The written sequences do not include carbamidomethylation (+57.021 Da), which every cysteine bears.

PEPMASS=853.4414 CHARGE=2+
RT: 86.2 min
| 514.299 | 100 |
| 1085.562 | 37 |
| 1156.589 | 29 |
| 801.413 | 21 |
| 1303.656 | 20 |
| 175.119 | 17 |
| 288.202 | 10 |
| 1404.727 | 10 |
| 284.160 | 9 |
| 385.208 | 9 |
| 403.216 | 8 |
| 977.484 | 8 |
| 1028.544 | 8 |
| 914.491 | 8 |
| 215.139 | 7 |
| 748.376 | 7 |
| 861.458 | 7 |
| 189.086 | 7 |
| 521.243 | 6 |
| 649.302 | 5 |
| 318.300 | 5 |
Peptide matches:
1. STITFAGNLTADPELR, probability 0.99
Explained intensity: 89%
Backbone bonds with an ion: 11 of 15
Order taken from the database: S1-T2, T10-D12, P13-E14
Assignments: 175.119 (y1) | 189.086 (b2) | 215.139 (int(TI)) | 284.160 (b3-H2O) | 288.202 (y2) | 385.208 (b4-H2O) | 403.216 (b4) | 514.299 (y4) | 801.413 (y7) | 914.491 (y8) | 1028.544 (y9) | 1085.562 (y10) | 1156.589 (y11) | 1303.656 (y12) | 1404.727 (y13)

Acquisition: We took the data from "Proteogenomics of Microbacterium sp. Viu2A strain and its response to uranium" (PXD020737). The material is from Microbacterium sp. Recorded for this sample: strain: Viu2A. Digestion of the proteins employed trypsin. Run on Q Exactive HF.